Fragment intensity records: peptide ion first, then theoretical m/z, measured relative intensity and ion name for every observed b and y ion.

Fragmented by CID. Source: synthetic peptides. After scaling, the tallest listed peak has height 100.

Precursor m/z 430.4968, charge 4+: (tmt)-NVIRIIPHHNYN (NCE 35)
| 133.0608 | 3 | = y(1);
| 356.7370 | 1 | = b(4)²⁺;
| 391.1725 | 25 | = y(6)²⁺;
| 413.2790 | 1 | = b(5)²⁺;
| 437.2733 | 3 | = b(9)³⁺;
| 469.8211 | 3 | = b(6)²⁺;
| 475.2876 | 42 | = b(10)³⁺;
| 529.6421 | 100 | = b(11)³⁺;
| 586.8769 | 8 | = b(8)²⁺

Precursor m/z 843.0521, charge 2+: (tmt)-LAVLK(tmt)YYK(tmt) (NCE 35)
| 343.2543 | 43 | = b(1);
| 376.2757 | 49 | = y(1);
| 414.2914 | 70 | = b(2);
| 492.3545 | 15 | = b(5)²⁺;
| 513.3598 | 75 | = b(3);
| 530.3338 | 18 | = y(4)²⁺;
| 539.3391 | 62 | = y(2);
| 573.8862 | 26 | = b(6)²⁺;
| 586.8758 | 44 | = y(5)²⁺;
| 626.4438 | 46 | = b(4);
| 636.4100 | 30 | = y(6)²⁺;
| 655.4178 | 37 | = b(7)²⁺;
| 671.9286 | 64 | = y(7)²⁺;
| 702.4024 | 100 | = y(3);
| 983.7018 | 78 | = b(5);
| 1059.6603 | 87 | = y(4);
| 1146.7651 | 49 | = b(6);
| 1172.7444 | 97 | = y(5);
| 1271.8127 | 51 | = y(6);
| 1309.8284 | 48 | = b(7);
| 1342.8499 | 71 | = y(7)

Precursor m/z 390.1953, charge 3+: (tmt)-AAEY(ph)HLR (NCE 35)
| 175.1190 | 14 | = y(1);
| 213.1346 | 12 | = y(3)²⁺;
| 288.2030 | 33 | = y(2);
| 301.2073 | 3 | = b(1);
| 334.6494 | 100 | = y(4)²⁺;
| 372.2444 | 26 | = b(2);
| 425.2619 | 14 | = y(3);
| 434.6893 | 5 | = y(6)²⁺;
| 441.1914 | 32 | = b(5)²⁺;
| 497.7335 | 6 | = b(6)²⁺;
| 501.2870 | 54 | = b(3);
| 668.2916 | 6 | = y(4);
| 744.3167 | 6 | = b(4)

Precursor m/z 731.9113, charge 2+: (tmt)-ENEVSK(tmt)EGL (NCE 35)
| 359.2128 | 15 | = b(1);
| 473.2557 | 10 | = b(2);
| 573.3320 | 39 | = b(6)²⁺;
| 602.2983 | 40 | = b(3);
| 637.8533 | 100 | = b(7)²⁺;
| 666.3640 | 40 | = b(8)²⁺;
| 675.4238 | 86 | = y(4);
| 701.3668 | 30 | = b(4);
| 762.4559 | 30 | = y(5);
| 788.3987 | 9 | = b(5);
| 861.5243 | 27 | = y(6);
| 990.5669 | 9 | = y(7);
| 1104.6099 | 21 | = y(8)

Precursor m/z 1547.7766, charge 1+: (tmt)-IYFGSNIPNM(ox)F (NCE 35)
| 506.3176 | 4 | = b(2);
| 524.2173 | 3 | = y(4);
| 653.3860 | 5 | = b(3);
| 710.4075 | 4 | = b(4);
| 797.4395 | 6 | = b(5);
| 895.3978 | 1 | = y(8);
| 911.4824 | 51 | = b(6);
| 1024.5665 | 100 | = b(7);
| 1205.5295 | 2 | = y(10);
| 1235.6622 | 6 | = b(9);
| 1382.6976 | 5 | = b(10)

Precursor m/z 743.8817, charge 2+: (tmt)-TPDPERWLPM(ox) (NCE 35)
| 263.1060 | 6 | = y(2);
| 331.2179 | 14 | = b(1);
| 543.2976 | 100 | = b(3);
| 556.2903 | 3 | = b(7)²⁺;
| 578.7764 | 3 | = y(9)²⁺;
| 612.8323 | 23 | = b(8)²⁺;
| 661.3588 | 20 | = b(9)²⁺;
| 718.3705 | 6 | = y(5);
| 769.3929 | 3 | = b(5);
| 944.4658 | 86 | = y(7);
| 1156.5455 | 14 | = y(9);
| 1224.6575 | 11 | = b(8)

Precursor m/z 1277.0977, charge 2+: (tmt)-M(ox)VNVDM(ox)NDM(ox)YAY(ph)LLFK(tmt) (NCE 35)
| 376.2757 | 17 | = y(1);
| 377.2056 | 4 | = b(1);
| 476.2740 | 7 | = b(2);
| 523.3442 | 37 | = y(2);
| 590.3170 | 10 | = b(3);
| 636.4282 | 29 | = y(3);
| 687.3425 | 2 | = y(8)²⁺;
| 689.3854 | 16 | = b(4);
| 744.8560 | 3 | = y(9)²⁺;
| 749.5123 | 18 | = y(4);
| 804.4123 | 71 | = b(5);
| 875.3951 | 3 | = y(11)²⁺;
| 932.9086 | 2 | = y(12)²⁺;
| 951.4477 | 7 | = b(6);
| 982.4429 | 4 | = y(13)²⁺;
| 992.5419 | 19 | = y(5);
| 1039.4644 | 3 | = y(14)²⁺;
| 1063.5791 | 15 | = y(6);
| 1065.4906 | 15 | = b(7);
| 1088.9985 | 8 | = y(15)²⁺;
| 1180.5176 | 100 | = b(8);
| 1226.6423 | 28 | = y(7);
| 1327.5530 | 9 | = b(9);
| 1373.6777 | 65 | = y(8);
| 1488.7047 | 15 | = y(9);
| 1490.6163 | 9 | = b(10);
| 1561.6534 | 11 | = b(11);
| 1602.7477 | 10 | = y(10);
| 1749.7831 | 45 | = y(11);
| 1804.6831 | 6 | = b(12);
| 1864.8099 | 16 | = y(12);
| 1917.7671 | 8 | = b(13);
| 1963.8784 | 6 | = y(13)

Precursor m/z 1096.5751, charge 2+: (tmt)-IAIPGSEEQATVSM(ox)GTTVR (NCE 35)
| 343.2543 | 18 | = b(1);
| 414.2914 | 60 | = b(2);
| 527.3754 | 100 | = b(3);
| 533.3042 | 3 | = y(5);
| 681.4497 | 2 | = b(5);
| 767.3716 | 7 | = y(7);
| 768.4817 | 4 | = b(6);
| 833.3911 | 8 | = y(16)²⁺;
| 866.4400 | 3 | = y(8);
| 889.9331 | 2 | = y(17)²⁺;
| 897.5243 | 7 | = b(7);
| 967.4877 | 6 | = y(9);
| 1026.5669 | 10 | = b(8);
| 1038.5248 | 5 | = y(10);
| 1154.6255 | 5 | = b(9);
| 1166.5834 | 7 | = y(11);
| 1225.6626 | 6 | = b(10);
| 1295.6260 | 7 | = y(12);
| 1326.7102 | 5 | = b(11);
| 1424.6686 | 4 | = y(13);
| 1425.7787 | 10 | = b(12);
| 1511.7006 | 3 | = y(14);
| 1512.8107 | 4 | = b(13);
| 1568.7220 | 3 | = y(15);
| 1665.7748 | 100 | = y(16);
| 1778.8589 | 6 | = y(17);
| 1849.8960 | 9 | = y(18)

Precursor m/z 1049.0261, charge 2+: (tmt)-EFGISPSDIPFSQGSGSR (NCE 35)
| 359.2128 | 13 | = b(1);
| 463.2259 | 3 | = y(5);
| 506.2812 | 15 | = b(2);
| 563.3027 | 42 | = b(3);
| 591.2845 | 2 | = y(6);
| 676.3867 | 45 | = b(4);
| 678.3165 | 6 | = y(7);
| 763.4188 | 45 | = b(5);
| 825.3849 | 3 | = y(8);
| 860.4716 | 1 | = b(6);
| 869.9234 | 1 | = y(17)²⁺;
| 922.4377 | 71 | = y(9);
| 947.5035 | 3 | = b(7);
| 1035.5217 | 77 | = y(10);
| 1062.5305 | 100 | = b(8);
| 1150.5487 | 5 | = y(11);
| 1175.6146 | 36 | = b(9);
| 1237.5808 | 5 | = y(12);
| 1334.6335 | 57 | = y(13);
| 1419.7357 | 4 | = b(11);
| 1421.6655 | 44 | = y(14);
| 1506.7678 | 1 | = b(12);
| 1534.7496 | 4 | = y(15);
| 1591.7711 | 12 | = y(16);
| 1634.8263 | 3 | = b(13);
| 1738.8395 | 11 | = y(17);
| 1922.9333 | 2 | = b(17)